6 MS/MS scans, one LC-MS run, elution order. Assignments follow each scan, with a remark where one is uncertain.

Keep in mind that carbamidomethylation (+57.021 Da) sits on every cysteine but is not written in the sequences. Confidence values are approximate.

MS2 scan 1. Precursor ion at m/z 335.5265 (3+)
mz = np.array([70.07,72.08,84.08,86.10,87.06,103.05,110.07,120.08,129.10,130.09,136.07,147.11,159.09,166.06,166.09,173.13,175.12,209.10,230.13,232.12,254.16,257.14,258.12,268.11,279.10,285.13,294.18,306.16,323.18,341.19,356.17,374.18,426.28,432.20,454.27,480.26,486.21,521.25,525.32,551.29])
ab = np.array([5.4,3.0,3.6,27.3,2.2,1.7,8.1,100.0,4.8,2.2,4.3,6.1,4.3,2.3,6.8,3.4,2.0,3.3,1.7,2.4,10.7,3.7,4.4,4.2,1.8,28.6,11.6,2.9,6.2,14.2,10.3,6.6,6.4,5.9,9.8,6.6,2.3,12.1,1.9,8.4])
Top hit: RPSLAWFK
Posterior probability: 99%
Formula: C49H73N13O10
Precursor neutral mass: 1003.558 Da
Peak annotations:
120.08 → imm. F
86.10 → imm. L/I
341.19 → b3
294.18 → y2
254.16 → b2
454.27 → b4
551.29 → y4
480.26 → y3
426.28 → a4
323.18 → b3-H2O
147.11 → y1
70.07 → imm. P
129.10 → y1-H2O
258.12 → internal-AW
159.09 → imm. W
84.08 → imm. K-NH3
232.12 → y3-NH3²⁺
130.09 → y1-NH3
525.32 → b5
230.13 → internal-AW-CO

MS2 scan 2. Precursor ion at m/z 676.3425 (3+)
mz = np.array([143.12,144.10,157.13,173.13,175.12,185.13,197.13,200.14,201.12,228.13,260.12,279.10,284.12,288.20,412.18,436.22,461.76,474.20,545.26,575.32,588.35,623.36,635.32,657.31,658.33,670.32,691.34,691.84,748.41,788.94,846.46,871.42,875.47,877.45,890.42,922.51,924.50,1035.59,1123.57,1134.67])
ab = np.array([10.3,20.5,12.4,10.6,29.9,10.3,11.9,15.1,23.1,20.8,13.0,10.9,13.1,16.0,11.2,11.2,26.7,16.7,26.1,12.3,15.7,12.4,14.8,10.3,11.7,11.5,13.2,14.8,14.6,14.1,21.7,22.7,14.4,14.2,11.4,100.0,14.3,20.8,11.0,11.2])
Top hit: GDYN[+0.9840]GGTVQVIPHITGEIR
Posterior probability: 90%
Formula: C88H139N25O30
Precursor neutral mass: 2026.006 Da
Peak annotations:
922.51 → y8
175.12 → y1
461.76 → y8²⁺
846.46 → y16²⁺
1035.59 → y9
288.20 → y2
788.94 → y15²⁺
623.36 → y11-NH3²⁺
575.32 → y5
670.32 → b13²⁺
1134.67 → y10

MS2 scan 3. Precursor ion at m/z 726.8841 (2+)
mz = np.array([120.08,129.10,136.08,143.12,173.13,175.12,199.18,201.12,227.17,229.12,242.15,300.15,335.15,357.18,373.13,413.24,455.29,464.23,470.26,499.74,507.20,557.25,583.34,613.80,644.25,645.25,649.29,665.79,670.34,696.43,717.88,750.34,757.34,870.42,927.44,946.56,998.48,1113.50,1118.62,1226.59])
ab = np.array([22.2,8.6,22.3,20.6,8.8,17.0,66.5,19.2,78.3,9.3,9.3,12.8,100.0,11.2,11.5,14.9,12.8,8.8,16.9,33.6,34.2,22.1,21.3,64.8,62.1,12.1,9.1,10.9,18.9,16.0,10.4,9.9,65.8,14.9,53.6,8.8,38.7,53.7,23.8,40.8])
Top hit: unassigned
Precursor neutral mass: 1451.754 Da

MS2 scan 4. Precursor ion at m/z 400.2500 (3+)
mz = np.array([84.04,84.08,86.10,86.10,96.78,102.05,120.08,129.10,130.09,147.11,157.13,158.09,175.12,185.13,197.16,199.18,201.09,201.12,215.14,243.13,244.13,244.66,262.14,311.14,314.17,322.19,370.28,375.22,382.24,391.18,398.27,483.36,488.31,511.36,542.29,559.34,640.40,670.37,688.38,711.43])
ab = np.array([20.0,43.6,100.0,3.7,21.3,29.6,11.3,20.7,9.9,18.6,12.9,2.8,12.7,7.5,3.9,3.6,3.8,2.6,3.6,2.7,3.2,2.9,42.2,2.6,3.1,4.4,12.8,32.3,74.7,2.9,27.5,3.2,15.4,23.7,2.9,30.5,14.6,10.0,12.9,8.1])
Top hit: KIGVLEALIDK
Posterior probability: 99%
Formula: C55H99N13O16
Precursor neutral mass: 1197.728 Da
Peak annotations:
86.10 → imm. L/I
84.08 → imm. K-NH3
262.14 → y2
375.22 → y3
559.34 → y5
102.05 → imm. E
398.27 → b4
511.36 → b5
129.10 → y1-H2O
84.04 → imm. E-H2O
147.11 → y1
488.31 → y4
640.40 → b6
157.13 → internal-AL-CO
688.38 → y6
370.28 → a4
670.37 → y6-H2O
130.09 → y1-NH3
711.43 → b7
185.13 → internal-AL
201.09 → internal-EA
215.14 → internal-LE-CO
483.36 → a5
244.13 → y2-H2O
314.17 → internal-LEA
244.66 → y4²⁺
243.13 → internal-LE

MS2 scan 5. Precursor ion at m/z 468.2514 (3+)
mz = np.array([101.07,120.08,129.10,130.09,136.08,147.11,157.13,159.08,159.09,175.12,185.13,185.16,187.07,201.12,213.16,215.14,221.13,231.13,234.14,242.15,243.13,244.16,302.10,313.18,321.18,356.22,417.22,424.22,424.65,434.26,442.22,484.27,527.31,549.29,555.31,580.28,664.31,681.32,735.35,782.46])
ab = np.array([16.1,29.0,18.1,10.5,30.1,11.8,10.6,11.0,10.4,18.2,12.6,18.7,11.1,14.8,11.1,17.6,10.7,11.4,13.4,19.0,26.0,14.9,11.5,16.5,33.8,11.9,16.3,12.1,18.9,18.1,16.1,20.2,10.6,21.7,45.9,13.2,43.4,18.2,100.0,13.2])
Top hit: unidentified
Precursor neutral mass: 1401.732 Da

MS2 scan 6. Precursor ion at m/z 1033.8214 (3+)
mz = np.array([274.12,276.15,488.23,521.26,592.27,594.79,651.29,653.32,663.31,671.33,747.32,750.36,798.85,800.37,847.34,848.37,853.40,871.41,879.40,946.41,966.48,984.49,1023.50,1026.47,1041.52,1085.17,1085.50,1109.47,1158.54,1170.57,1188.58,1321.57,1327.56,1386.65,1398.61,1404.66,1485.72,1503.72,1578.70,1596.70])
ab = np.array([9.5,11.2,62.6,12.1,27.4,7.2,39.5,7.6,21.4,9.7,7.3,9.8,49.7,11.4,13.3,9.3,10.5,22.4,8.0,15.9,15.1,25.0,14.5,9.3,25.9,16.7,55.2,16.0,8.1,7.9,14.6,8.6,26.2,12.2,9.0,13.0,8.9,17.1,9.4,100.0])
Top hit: EAGPSGAVEALGFSEVPTAGDEFEVYPDEK with an M+2 precursor
Posterior probability: 90%
Formula: C137H201N31O51
Precursor neutral mass: 3098.442 Da (M+2 peak)
Peak annotations:
1596.70 → y14
488.23 → y4
798.85 → y14²⁺
651.29 → y5
1327.56 → y11
276.15 → y2
750.36 → y6
1578.70 → y14-H2O
1026.47 → y8
1398.61 → y12
879.40 → y7

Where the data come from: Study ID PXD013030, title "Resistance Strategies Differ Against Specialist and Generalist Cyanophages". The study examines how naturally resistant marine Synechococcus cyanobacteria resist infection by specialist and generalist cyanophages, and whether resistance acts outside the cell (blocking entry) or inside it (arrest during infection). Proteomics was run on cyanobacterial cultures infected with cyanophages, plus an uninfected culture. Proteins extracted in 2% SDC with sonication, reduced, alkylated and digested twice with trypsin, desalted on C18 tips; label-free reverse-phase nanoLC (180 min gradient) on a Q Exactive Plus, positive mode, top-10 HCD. The digesting enzyme was trypsin. Precursor fragmentation: HCD.